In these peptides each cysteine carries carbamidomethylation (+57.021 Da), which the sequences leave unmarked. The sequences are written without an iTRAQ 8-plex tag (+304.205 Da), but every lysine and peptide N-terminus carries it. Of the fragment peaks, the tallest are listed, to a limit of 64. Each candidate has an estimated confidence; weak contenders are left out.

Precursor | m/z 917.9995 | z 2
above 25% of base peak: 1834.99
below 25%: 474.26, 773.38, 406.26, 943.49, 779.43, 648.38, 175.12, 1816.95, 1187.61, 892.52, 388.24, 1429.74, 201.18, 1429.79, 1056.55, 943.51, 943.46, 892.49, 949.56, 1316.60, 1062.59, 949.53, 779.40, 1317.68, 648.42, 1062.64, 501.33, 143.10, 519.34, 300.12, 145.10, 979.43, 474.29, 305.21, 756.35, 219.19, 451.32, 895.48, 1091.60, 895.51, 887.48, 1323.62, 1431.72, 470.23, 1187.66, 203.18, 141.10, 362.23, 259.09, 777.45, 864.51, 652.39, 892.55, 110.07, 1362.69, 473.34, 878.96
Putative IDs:
* TLEMIGLPSDAVER (very strong, 99%)
PTMs: only the fixed ones; Elemental formula: C72[13C]7H135N20[15N]O26S; Calculated monoisotopic mass: 1833.9813 Da; Matched intensity: 71%; Backbone bonds with an ion: 9 of 13; Measured neutral mass: 1833.984 Da
Fragment annotation:
| m/z | ion |
|---|---|
| 175.12 | y1 |
| 305.21 | tag ion |
| 406.26 | b1 |
| 470.23 | int PSDAV |
| 474.26 | y4 |
| 501.33 | b2-H2O |
| 519.34 | b2 |
| 648.38 | b3 |
| 756.35 | y7-NH3 |
| 773.38 | y7 |
| 779.43 | b4 |
| 892.52 | b5 |
| 943.49 | y9 |
| 949.53 | b6 |
| 1056.55 | y10 |
| 1062.64 | b7 |
| 1187.61 | y11 |
| 1429.74 | y13 |
| 1834.99 | precursor |

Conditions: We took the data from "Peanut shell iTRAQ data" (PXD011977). The specimen is from Arachis hypogaea. Sample details: run type: fraction series; material: shell; extract: high-pH reversed-phase peptide fraction; itraq channels: mixed treatment conditions. The peptides result from digestion with trypsin. The measurements were made on TripleTOF 5600.